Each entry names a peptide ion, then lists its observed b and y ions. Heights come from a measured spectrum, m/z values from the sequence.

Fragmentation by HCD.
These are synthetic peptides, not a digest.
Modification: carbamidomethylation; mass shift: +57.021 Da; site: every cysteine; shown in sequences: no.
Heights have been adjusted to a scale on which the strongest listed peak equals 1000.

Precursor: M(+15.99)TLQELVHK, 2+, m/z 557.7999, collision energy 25
147.113   387 [y1]
249.090   1000 [b2]
284.172   706 [y2]
362.174   409 [b3]
377.216   28 [y6²⁺]
383.240   264 [y3]
433.758   165 [y7²⁺]
484.282   59 [y8²⁺]
484.747   115 [b8²⁺]
490.233   136 [b4]
496.324   225 [y4]
619.276   109 [b5]
625.367   391 [y5]
732.360   91 [b6]
753.425   670 [y6]
831.428   108 [b7]
866.509   598 [y7]
967.557   129 [y8]
968.487   134 [b8]

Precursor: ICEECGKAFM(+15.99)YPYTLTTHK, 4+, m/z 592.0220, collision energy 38
147.113   453 [y1]
243.637   59 [y4²⁺]
274.122   596 [b2]
284.172   1000 [y2]
385.219   505 [y3]
403.165   127 [b3]
474.699   225 [b8²⁺]
480.761   215 [y8²⁺]
486.267   770 [y4]
532.207   147 [b4]
548.234   237 [b9²⁺]
599.351   510 [y5]
700.399   978 [y6]
863.462   446 [y7]
948.391   102 [b8]
960.515   646 [y8]

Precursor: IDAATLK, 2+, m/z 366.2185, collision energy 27
147.113   256 [y1]
229.118   123 [b2]
260.197   162 [y2]
432.282   45 [y4]
503.319   395 [y5]
618.346   1000 [y6]

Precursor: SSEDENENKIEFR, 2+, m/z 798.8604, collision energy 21
175.119   188 [y1]
322.187   1000 [y2]
419.141   160 [b4]
451.230   598 [y3]
525.272   130 [y8²⁺]
548.183   143 [b5]
564.314   374 [y4]
589.794   688 [y9²⁺]
647.307   667 [y10²⁺]
692.409   108 [y5]
711.828   425 [y11²⁺]
755.344   236 [y12²⁺]
791.269   165 [b7]
806.452   279 [y6]
1049.537   297 [y8]
1146.491   312 [b10]
1178.580   83 [y9]
1275.534   691 [b11]
1422.602   127 [b12]